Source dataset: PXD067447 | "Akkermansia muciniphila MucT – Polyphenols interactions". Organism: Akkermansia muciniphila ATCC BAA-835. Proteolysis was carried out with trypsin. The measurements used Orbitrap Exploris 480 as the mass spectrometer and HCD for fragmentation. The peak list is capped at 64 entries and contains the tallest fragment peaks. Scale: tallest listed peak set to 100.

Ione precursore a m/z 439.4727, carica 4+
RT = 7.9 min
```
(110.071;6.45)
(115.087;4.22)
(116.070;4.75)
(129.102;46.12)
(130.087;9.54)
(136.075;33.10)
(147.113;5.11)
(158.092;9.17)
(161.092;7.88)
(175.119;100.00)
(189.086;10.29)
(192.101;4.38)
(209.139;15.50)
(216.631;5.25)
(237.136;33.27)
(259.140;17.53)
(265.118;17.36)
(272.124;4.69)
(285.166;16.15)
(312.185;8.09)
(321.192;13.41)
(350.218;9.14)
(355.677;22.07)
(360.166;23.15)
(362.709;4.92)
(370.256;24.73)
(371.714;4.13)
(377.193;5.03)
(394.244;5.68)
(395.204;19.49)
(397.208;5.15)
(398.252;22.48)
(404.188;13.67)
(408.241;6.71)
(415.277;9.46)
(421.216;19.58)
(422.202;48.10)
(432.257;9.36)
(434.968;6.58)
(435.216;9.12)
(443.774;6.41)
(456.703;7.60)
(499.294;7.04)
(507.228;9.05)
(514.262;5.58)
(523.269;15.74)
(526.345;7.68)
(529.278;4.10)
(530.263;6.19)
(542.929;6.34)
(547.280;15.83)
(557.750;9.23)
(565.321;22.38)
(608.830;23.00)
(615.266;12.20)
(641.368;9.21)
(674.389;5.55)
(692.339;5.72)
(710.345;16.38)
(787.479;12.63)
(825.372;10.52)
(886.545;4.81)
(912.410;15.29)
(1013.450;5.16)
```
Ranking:
1. RQIKDTTSDYDREK (confidence 0.99)
Formula: C72H119N23O28
Monoisotopic mass: 1753.8595 Da
Error: +1.3 ppm
Protein: Chaperonin GroEL (groEL, B2UKV8)
Protein's organism: Akkermansia muciniphila
Observed mass: 1753.862 Da
Assignments: 129.102: y1-H2O; 130.087: y1-NH3; 136.075: Imm-Y; 147.113: y1; 161.092: internal-TS-CO; 189.086: internal-TS; 216.631: y3^2; 285.166: b2; 312.185: b5-H2O^2; 321.192: b5^2; 355.677: y5^2; 362.709: b6-H2O^2; 370.256: a3; 371.714: b6^2; 398.252: b3; 404.188: y6-H2O^2; 432.257: y3; 434.968: precursor-H2O^4; 435.216: precursor-NH3^4; 456.703: y7^2; 507.228: y8^2; 514.262: b9-H2O^2; 523.269: b9^2; 526.345: b4; 529.278: y4-H2O; 530.263: y4-NH3; 547.280: y4; 557.750: y9^2; 615.266: y10^2; 641.368: b5; 692.339: y5-H2O; 710.345: y5; 825.372: y6; 912.410: y7; 1013.450: y8